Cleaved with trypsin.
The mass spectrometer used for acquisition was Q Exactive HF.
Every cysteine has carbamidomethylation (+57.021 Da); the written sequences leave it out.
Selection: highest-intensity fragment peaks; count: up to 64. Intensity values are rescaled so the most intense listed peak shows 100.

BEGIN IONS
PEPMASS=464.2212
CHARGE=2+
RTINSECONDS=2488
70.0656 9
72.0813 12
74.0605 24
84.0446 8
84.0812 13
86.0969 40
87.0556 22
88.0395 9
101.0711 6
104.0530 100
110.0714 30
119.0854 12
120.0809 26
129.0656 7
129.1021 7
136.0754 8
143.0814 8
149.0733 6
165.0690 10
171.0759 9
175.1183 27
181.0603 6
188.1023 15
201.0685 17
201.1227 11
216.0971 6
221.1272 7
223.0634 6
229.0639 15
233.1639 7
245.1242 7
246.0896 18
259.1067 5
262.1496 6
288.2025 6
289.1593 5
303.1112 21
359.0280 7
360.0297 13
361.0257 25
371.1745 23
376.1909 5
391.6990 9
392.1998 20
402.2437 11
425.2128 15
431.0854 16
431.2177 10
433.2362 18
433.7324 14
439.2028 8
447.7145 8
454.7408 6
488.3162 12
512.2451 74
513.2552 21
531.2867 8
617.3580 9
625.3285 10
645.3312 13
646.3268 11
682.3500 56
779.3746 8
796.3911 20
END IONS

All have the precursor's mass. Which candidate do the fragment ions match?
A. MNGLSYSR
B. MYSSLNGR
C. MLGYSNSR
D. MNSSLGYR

Selected: A, MNGLSYSR.

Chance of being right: 99%
Peak assignments:
86.10 immonium L/I
87.06 immonium N
104.05 immonium M
136.08 immonium Y
175.12 y1
201.12 internal LS
229.06 b2-NH3
245.12 y2-NH3
246.09 b2
262.15 y2
303.11 b3
425.21 y3
512.25 y4
625.33 y5
682.35 y6
796.39 y7